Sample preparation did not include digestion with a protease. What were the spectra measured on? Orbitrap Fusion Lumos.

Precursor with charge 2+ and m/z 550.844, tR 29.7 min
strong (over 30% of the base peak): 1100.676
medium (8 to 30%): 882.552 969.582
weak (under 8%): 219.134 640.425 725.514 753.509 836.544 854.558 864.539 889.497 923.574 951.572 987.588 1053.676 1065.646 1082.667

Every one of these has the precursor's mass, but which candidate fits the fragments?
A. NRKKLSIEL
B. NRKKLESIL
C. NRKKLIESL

Answer: C, NRKKLIESL. Ion types: b and y; matched: 2 for A, 2 for B and 5 for C.

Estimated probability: 0.99
Assigned peaks:
- y(2), 219.134
- b(5), 640.425
- a(6), 725.514
- b(6), 753.509
- a(7), 854.558
- b(7)-H2O, 864.539
- b(7), 882.552
- b(8)-H2O, 951.572
- b(8), 969.582
- parent, 1100.676